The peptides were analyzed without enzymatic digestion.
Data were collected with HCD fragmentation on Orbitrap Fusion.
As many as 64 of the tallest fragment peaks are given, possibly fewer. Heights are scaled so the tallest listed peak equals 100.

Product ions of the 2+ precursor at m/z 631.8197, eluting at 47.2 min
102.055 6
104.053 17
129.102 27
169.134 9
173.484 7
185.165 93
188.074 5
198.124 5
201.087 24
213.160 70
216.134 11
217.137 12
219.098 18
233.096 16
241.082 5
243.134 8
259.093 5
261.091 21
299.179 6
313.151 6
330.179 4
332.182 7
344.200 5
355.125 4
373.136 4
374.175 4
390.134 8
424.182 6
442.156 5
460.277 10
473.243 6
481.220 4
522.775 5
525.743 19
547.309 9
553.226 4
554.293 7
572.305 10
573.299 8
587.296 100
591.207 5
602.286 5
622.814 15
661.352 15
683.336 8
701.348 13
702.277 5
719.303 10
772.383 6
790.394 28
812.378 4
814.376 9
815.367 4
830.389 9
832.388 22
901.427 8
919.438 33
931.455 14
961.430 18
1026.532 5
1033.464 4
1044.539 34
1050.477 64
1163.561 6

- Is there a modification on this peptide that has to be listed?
  Nope.

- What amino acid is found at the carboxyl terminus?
  A = alanine.

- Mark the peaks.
  y2 +EA 219.098
y3 +L 332.182
y4 +K 460.277
y5 +S 547.309
y6 +N 661.352
y7 +E 790.394
y8 +E 919.438
y9 +M 1050.477
y9++ 525.743
y10 +L 1163.561
b2 +VL 213.160
b3 +M 344.200
b4 +E 473.243
b5 +E 602.286
b8 +NSK 931.455
b9 +L 1044.539
b9++ 522.775
b10++ +E 587.296
y2-H2O 201.087
y7-H2O 772.383
y8-H2O 901.427
b9-H2O 1026.532
a2 185.165
parent-H2O++ 622.814
SK-H2O internal 198.124
SK internal 216.134
ME-CO internal 233.096
EE-H2O internal 241.082
LE internal 243.134
EE internal 259.093
ME internal 261.091
NSK internal 330.179
EEN-H2O internal 355.125
EEN internal 373.136
LME internal 374.175
MEE internal 390.134
imm(E) 102.055
imm(M) 104.053

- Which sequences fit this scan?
  VLMEENSKLEA
Probability correct: 99%

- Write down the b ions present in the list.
  b2, b3, b4, b5, b8, b9 and b10.

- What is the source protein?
  Huntingtin-associated protein 1 (HAP1, P54257), residues 220 to 230.

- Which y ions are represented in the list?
  y2, y3, y4, y5, y6, y7, y8, y9 and y10.